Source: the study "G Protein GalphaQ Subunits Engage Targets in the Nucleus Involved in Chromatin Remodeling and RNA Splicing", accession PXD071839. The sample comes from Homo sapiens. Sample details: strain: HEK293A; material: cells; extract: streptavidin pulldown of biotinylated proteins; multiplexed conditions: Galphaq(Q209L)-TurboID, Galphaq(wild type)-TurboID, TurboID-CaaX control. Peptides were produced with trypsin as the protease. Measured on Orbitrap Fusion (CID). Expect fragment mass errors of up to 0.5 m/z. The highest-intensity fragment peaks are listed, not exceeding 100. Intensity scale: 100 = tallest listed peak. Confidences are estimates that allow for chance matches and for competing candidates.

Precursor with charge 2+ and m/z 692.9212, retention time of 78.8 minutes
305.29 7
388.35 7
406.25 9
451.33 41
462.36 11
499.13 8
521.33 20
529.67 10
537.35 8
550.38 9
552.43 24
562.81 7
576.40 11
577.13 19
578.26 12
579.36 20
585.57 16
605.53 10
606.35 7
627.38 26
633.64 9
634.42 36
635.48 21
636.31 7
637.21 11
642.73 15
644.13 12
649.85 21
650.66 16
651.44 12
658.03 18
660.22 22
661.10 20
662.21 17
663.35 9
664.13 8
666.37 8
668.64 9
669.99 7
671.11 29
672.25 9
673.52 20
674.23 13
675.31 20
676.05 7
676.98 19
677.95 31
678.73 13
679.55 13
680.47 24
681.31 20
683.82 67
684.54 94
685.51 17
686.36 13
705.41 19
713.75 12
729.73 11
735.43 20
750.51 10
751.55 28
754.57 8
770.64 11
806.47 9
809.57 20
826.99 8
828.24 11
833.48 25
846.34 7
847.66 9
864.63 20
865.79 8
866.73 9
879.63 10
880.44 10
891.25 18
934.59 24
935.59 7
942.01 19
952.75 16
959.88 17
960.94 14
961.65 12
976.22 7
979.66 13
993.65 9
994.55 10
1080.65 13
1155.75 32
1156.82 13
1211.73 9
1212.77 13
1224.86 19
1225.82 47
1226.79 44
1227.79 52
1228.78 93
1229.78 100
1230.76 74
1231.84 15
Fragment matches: 451.33 -> y1, 552.43 -> y2, 680.47 -> y3, 751.55 -> y4, 864.63 -> y5, 993.65 -> y6, 521.33 -> b2, 634.42 -> b3, 705.41 -> b4, 833.48 -> b5, 934.59 -> b6, 683.82 -> prec-H2O++, 865.79 -> y5 isotope, 935.59 -> b6 isotope
Rank 1: (tmtpro)-SELAQTK(tmtpro) (99%)
Elemental formula: C48[13C]14H107N11[15N]4O19
Calculated monoisotopic mass: 1383.8219 Da
Precursor mass error: +4.3 ppm
Cleavages seen: 6 of 6
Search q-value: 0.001
Source protein: A-kinase anchor protein 9 (AKAP9, Q99996)
Taxon: Homo sapiens
Measured neutral mass: 1383.828 Da
Order not shown by the fragments: none